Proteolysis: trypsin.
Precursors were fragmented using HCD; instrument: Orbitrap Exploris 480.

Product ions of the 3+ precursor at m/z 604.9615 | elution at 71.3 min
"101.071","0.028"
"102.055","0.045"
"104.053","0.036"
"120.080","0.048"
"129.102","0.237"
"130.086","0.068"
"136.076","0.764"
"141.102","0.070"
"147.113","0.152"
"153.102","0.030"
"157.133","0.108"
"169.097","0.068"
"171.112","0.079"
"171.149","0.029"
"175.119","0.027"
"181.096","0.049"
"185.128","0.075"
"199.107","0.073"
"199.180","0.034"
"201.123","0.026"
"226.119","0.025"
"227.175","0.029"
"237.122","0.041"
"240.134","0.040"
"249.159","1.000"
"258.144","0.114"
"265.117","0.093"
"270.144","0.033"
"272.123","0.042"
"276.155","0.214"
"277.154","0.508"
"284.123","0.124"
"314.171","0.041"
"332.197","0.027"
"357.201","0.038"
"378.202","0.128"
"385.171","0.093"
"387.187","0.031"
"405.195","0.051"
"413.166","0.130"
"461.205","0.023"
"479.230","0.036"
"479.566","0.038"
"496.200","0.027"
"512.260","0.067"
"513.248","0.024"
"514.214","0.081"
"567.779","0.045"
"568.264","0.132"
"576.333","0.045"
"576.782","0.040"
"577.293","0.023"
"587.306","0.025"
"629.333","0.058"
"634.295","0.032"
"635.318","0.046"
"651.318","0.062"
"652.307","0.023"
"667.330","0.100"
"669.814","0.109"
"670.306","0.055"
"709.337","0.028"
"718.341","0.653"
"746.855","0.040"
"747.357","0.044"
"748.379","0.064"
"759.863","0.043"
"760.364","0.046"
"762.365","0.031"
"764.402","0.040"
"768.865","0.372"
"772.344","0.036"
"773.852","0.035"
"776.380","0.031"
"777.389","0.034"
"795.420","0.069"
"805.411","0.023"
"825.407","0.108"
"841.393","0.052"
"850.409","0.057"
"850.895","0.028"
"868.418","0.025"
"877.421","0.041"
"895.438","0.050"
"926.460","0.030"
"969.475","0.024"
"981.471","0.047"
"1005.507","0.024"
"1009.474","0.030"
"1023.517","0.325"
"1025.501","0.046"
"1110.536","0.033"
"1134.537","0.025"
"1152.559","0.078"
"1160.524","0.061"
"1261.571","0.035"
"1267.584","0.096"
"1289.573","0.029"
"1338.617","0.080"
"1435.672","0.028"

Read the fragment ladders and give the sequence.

At charge 3+, a precursor m/z of 604.9615 gives a neutral mass of 1811.863 Da.

y series, read from the C-terminus, beginning at water plus a proton (19.018):
y1 147.113: +128.095 = K
y2 276.155: +129.042 = E
y3 405.195: +129.040 = E
y4 568.264: +163.069 = Y
y5 667.330: +99.066 = V
y6 795.420: +128.090 = K
y7 926.460: +131.040 = M
y8 1023.517: +97.057 = P
y9 1152.559: +129.042 = E
y10 1267.584: +115.025 = D
y11 1338.617: +71.033 = A
y12 1435.672: +97.055 = P
Remaining mass between the last y ion and MH+: 377.20 = a stretch of undetermined residues

b ladder from the N-terminus, baseline proton = 1.007:
b2 277.154: +276.147 = a mass that would fit L/I + Y
b3 378.202: +101.048 = T

Result: <276.147>TPADEPMKVYEEK, incomplete where a mass is shown.

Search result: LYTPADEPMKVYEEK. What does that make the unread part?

276.147 Da is LY, whose residues add up to 276.147.
Whole peptide: calculated 1811.865 Da, measured 1811.863.

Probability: 0.99
What each peak is: 102.055 [Imm-E], 104.053 [Imm-M], 129.102 [y1-H2O], 130.086 [y1-NH3], 136.076 [Imm-Y], 141.102 [internal PA-CO], 147.113 [y1], 169.097 [internal PA], 171.112 [internal TP-CO], 181.096 [internal TP-H2O], 199.107 [internal TP], 237.122 [internal YT-CO], 249.159 [a2], 258.144 [y2-H2O], 265.117 [internal YT], 270.144 [internal TPA], 276.155 [y2], 277.154 [b2], 284.123 [internal PAD], 378.202 [b3], 385.171 [internal TPAD], 387.187 [y3-H2O], 405.195 [y3], 413.166 [internal PADE], 479.230 [y12 3+], 479.566 [y12 3+ isotope], 512.260 [y8 2+], 567.779 [y9-H2O 2+], 568.264 [y4], 576.782 [y9 2+], 634.295 [y10 2+], 667.330 [y5], 669.814 [y11 2+], 709.337 [y12-H2O 2+], 718.341 [y12 2+], 759.863 [y13-H2O 2+], 760.364 [b13-H2O 2+], 768.865 [y13 2+], 772.344 [b7-H2O], 795.420 [y6], 841.393 [y14-H2O 2+], 926.460 [y7], 1005.507 [y8-H2O], 1023.517 [y8], 1134.537 [y9-H2O], 1152.559 [y9], 1267.584 [y10], 1338.617 [y11], 1435.672 [y12]